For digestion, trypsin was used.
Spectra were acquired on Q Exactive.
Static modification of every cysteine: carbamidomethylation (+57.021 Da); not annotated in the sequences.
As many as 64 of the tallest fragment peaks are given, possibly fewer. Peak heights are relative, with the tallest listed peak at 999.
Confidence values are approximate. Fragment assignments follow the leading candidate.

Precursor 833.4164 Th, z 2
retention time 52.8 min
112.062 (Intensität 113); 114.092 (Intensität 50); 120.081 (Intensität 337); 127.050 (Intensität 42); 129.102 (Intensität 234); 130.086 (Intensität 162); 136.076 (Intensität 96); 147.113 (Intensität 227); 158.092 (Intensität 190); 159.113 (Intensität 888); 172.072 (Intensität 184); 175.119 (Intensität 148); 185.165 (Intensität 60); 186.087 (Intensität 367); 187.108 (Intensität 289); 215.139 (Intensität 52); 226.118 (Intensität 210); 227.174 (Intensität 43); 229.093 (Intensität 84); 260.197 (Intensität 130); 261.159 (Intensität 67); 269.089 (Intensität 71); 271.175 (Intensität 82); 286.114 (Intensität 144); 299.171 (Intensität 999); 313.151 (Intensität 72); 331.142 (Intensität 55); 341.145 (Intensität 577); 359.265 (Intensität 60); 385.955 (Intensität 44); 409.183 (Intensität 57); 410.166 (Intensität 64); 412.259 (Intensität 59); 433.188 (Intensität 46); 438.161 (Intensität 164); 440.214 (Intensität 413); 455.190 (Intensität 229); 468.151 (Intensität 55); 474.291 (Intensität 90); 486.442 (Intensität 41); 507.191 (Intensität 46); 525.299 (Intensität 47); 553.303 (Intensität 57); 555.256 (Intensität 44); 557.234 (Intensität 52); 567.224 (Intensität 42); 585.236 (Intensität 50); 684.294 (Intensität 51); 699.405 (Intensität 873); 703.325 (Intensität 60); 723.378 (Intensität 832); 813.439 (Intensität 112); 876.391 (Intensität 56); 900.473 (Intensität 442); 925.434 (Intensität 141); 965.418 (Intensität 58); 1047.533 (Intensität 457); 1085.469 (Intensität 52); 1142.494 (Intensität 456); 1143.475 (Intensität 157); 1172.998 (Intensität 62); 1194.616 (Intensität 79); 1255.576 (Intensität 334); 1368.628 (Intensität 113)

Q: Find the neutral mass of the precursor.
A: 1664.818 Da, where the mass equals 2 times (m/z − 1.00728).

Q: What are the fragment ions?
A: 147.113: y1 +K | 260.197: y2 +L | 359.265: y3 +V | 474.291: y4 +D | 699.405: y6 +PQ | 813.439: y7 +N | 900.473: y8 +S | 1047.533: y9 +F | 1194.616: y10 +F | 187.108: b2 +SV | 129.102: y1-H2O | 130.086: y1-NH3 | 226.118: b3-H2O | 341.145: b4-NH3 | 455.190: b5-NH3 | 159.113: a2 | 172.072: int(GN) | 229.093: int(NN) | 286.114: int(GNN) | 440.214: int(PQDV) | 120.081: Imm-F

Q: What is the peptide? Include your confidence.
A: SVGNNFFSNPQDVLK (0.99)

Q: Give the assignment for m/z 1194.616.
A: Identity of m/z 1194.616: y10 - the last 10 residues (FFSNPQDVLK), charge 1+.

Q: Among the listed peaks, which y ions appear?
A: y1, y2, y3, y4, y6, y7, y8, y9 and y10.

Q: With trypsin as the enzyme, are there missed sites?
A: No.